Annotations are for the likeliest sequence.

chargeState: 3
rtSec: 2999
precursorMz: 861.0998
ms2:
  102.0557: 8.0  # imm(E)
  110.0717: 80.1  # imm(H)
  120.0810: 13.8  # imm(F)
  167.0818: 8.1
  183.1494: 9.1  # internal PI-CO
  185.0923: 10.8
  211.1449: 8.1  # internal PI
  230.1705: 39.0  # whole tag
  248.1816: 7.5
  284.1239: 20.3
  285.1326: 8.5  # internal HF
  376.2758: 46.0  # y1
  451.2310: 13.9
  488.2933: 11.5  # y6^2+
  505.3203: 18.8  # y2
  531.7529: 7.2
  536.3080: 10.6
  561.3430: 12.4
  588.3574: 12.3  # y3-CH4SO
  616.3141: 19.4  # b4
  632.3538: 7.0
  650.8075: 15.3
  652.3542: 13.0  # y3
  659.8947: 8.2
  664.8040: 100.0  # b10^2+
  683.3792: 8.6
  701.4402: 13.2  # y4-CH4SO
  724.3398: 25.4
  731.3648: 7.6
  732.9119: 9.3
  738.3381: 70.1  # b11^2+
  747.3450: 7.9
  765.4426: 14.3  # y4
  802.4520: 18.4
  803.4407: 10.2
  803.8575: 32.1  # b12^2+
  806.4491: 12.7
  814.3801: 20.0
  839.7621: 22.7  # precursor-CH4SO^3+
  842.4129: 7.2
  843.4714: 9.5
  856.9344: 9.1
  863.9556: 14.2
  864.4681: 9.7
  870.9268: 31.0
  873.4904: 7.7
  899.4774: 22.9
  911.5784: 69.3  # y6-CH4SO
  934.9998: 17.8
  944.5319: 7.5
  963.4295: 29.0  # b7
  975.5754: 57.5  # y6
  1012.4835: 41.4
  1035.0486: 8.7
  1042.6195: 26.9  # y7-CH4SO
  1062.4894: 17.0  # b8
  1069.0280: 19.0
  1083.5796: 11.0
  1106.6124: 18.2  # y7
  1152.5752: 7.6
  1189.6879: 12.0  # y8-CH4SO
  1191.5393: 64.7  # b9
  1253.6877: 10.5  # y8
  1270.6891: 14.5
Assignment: [+229.1629]-GDVDMSEVEHFMPILM[+15.9949]EK[+229.1629]
Confidence: almost certain
Modifications: a TMT 6/10/11-plex tag on the N-terminus, oxidation on M16 and a TMT 6/10/11-plex tag on K18; Molecular formula: C107[13C]8H183N23[15N]2O35S3; Cleavages seen: 11 of 17; Protein match: AP-1 complex subunit mu-1 (Ap1m1, Q32Q06); Residues: 23-40; Species: Rattus norvegicus; Precursor neutral mass: 2580.278 Da; Order not fixed by the main ion series: G1-D4, M5-E7, P13-I14

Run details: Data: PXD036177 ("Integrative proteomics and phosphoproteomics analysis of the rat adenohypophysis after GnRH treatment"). In terms of species, the sample is from Rattus norvegicus. Sample conditions: material: adenohypophysis; multiplexed conditions: negative control and GnRH (gonadorelin) treated. The digestion used trypsin. The instrument in this experiment was Q Exactive HF; ions were fragmented by HCD.